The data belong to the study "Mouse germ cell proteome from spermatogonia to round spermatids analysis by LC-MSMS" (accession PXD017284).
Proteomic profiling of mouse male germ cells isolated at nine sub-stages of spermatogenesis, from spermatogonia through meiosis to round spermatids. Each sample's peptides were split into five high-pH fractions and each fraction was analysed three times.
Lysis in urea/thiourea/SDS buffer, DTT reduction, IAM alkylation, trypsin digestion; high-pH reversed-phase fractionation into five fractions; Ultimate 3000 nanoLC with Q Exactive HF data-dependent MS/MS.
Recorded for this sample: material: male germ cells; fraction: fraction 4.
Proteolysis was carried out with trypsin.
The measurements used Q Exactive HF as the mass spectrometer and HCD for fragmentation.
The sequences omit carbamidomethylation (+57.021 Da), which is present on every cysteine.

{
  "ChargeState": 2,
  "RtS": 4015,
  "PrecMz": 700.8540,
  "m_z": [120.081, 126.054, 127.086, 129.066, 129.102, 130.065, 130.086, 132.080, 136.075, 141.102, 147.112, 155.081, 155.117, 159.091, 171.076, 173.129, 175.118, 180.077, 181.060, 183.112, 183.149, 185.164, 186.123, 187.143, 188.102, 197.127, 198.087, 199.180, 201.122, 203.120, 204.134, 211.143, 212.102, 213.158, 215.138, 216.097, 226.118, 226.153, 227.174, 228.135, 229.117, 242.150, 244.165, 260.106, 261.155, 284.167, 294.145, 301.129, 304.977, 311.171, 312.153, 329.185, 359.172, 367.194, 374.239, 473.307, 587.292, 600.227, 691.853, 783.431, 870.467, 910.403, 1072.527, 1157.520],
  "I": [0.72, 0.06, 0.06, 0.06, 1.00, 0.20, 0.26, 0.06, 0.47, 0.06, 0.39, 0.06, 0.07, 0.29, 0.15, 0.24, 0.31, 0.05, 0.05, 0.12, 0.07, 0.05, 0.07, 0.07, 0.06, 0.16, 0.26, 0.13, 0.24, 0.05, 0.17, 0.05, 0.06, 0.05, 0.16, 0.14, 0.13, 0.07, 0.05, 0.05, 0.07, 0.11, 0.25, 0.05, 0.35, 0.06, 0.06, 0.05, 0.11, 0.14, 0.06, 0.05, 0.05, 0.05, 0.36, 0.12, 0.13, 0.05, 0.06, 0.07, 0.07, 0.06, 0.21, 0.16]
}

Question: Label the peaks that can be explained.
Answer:
m/z 120.081: immonium F
m/z 129.102: y(1)-H2O
m/z 130.086: y(1)-NH3
m/z 136.075: immonium Y
m/z 147.112: y(1)
m/z 173.129: int(SI-CO)
m/z 183.112: int(SI-H2O)
m/z 185.164: int(VL-CO)
m/z 186.123: y(2)-H2O
m/z 188.102: a(2)
m/z 198.087: b(2)-H2O
m/z 201.122: int(SI)
m/z 204.134: y(2)
m/z 213.158: int(VL)
m/z 216.097: b(2)
m/z 228.135: int(LGG)
m/z 261.155: y(3)
m/z 311.171: b(3)-H2O
m/z 312.153: b(3)-NH3
m/z 329.185: b(3)
m/z 374.239: y(4)
m/z 473.307: y(5)
m/z 691.853: parent-H2O²⁺
m/z 783.431: y(7)
m/z 870.467: y(8)
m/z 1072.527: y(10)

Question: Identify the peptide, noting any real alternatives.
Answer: QSISDSFYVLGGK [high]

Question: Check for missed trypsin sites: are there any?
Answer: No missed sites.

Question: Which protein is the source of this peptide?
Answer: SWI/SNF-related matrix-associated actin-dependent regulator of chromatin subfamily A-like protein 1 (Smarcal1, Q8BJL0), residues 169 to 181.

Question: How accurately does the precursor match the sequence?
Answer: By calculation the m/z is 700.8564, which means an error of -3.5 ppm.